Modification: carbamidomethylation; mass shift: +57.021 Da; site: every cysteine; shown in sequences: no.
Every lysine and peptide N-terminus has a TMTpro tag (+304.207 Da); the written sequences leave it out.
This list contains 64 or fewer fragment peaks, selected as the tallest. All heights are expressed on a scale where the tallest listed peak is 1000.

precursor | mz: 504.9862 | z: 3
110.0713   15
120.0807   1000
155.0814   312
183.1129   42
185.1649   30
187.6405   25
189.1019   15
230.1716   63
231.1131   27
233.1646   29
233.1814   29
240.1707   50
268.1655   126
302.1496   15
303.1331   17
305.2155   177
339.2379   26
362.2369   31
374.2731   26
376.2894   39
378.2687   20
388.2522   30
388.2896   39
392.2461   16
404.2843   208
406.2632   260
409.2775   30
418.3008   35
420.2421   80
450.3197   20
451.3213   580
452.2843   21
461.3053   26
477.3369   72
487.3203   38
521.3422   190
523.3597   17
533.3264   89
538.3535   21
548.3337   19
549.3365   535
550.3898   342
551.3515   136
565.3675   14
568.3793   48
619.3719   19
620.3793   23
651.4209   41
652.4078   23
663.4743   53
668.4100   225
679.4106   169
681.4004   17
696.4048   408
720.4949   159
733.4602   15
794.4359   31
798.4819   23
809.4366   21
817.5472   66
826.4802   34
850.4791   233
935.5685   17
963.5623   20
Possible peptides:
1) PFFPGLVK 99%
Modifications: only the fixed ones | Elemental formula: C63[13C]14H119N11[15N]4O15 | Calculated monoisotopic mass: 1511.9361 Da | Mass error: +0.4 ppm | Matched intensity: 69% | Bond coverage: 6 of 7 | Neutral mass: 1511.937 Da | Order not fixed by the main ion series: P1-F2
Ion assignments: {"451.3213": "y1", "550.3898": "y2", "663.4743": "y3", "720.4949": "y4", "817.5472": "y5", "409.2775": "y5^2+", "549.3365": "b2", "696.4048": "b3", "850.4791": "b5", "963.5623": "b6", "374.2731": "a1", "521.3422": "a2", "668.4100": "a3", "935.5685": "a6", "155.0814": "PG internal", "268.1655": "PGL internal", "302.1496": "FPG internal", "120.0807": "imm(F)", "305.2155": "tag ion"}

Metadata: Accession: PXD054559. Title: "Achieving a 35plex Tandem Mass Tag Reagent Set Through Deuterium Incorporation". Species of origin: Homo sapiens. Sample conditions: material: cells. The protein sample was treated with trypsin for digestion. For these spectra the fragmentation method was HCD.